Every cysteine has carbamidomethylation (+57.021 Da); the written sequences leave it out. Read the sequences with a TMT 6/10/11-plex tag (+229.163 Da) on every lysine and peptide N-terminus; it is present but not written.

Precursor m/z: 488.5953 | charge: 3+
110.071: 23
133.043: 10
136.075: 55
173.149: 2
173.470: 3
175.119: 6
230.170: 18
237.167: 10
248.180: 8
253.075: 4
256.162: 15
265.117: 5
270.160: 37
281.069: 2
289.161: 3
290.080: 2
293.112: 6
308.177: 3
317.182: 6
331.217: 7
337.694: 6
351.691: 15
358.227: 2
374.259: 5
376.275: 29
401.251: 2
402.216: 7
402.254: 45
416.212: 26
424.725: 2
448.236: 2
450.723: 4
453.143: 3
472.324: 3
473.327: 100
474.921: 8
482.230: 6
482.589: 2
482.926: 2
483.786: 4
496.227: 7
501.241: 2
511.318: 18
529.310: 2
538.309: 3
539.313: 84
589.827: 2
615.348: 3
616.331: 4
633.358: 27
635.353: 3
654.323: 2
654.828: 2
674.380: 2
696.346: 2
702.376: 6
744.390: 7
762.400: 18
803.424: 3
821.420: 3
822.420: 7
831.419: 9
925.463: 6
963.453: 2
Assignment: TAHYECPK
Match confidence: 0.99
Other possibilities: none in contention
Modifications: only the fixed ones | Chemical formula: C59[13C]8H104N14[15N]2O18S | Theoretical neutral mass: 1462.7644 Da | Intensity explained: 83% | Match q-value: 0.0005 | Taxon: Chaetomium thermophilum | Precursor neutral mass: 1462.764 Da | Order taken from the database: none
Annotation:
110.071: 23 [Imm-H]
133.043: 10 [Imm-C(cam)]
136.075: 55 [Imm-Y]
173.149: 2 [unassigned]
173.470: 3 [unassigned]
175.119: 6 [unassigned]
230.170: 18 [intact tag]
237.167: 10 [y2(2+)]
248.180: 8 [unassigned]
253.075: 4 [unassigned]
256.162: 15 [unassigned]
265.117: 5 [int. YE-CO]
270.160: 37 [b3(2+)]
281.069: 2 [unassigned]
289.161: 3 [unassigned]
290.080: 2 [int. EC]
293.112: 6 [int. YE]
308.177: 3 [unassigned]
317.182: 6 [y3(2+)]
331.217: 7 [b1]
337.694: 6 [unassigned]
351.691: 15 [b4(2+)]
358.227: 2 [unassigned]
374.259: 5 [a2]
376.275: 29 [y1]
401.251: 2 [unassigned]
402.216: 7 [unassigned]
402.254: 45 [b2]
416.212: 26 [b5(2+)]
424.725: 2 [unassigned]
448.236: 2 [unassigned]
450.723: 4 [unassigned]
453.143: 3 [int. YEC]
472.324: 3 [unassigned]
473.327: 100 [y2]
474.921: 8 [unassigned]
482.230: 6 [unassigned]
482.589: 2 [p-H2O(3+)]
482.926: 2 [p-H2O(3+) iso1]
483.786: 4 [unassigned]
496.227: 7 [b6(2+)]
501.241: 2 [unassigned]
511.318: 18 [a3]
529.310: 2 [unassigned]
538.309: 3 [unassigned]
539.313: 84 [b3]
589.827: 2 [unassigned]
615.348: 3 [y3-H2O]
616.331: 4 [y3-NH3]
633.358: 27 [y3]
635.353: 3 [unassigned]
654.323: 2 [unassigned]
654.828: 2 [unassigned]
674.380: 2 [a4]
696.346: 2 [unassigned]
702.376: 6 [b4]
744.390: 7 [y4-H2O]
762.400: 18 [y4]
803.424: 3 [a5]
821.420: 3 [unassigned]
822.420: 7 [unassigned]
831.419: 9 [b5]
925.463: 6 [y5]
963.453: 2 [unassigned]

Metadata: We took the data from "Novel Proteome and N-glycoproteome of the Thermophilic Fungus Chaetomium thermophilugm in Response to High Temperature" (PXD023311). Source organism: Thermochaetoides thermophila. Recorded for this sample: strain: CGMCC 3.17990; material: mycelium; medium: CCM medium; time: 3 days growth; temperature: 30, 50 and 55 °C mixed in one TMT set; fraction: 16. The proteins underwent trypsin digestion. Mass spectrometer: Q Exactive Plus. Fragmentation method: HCD.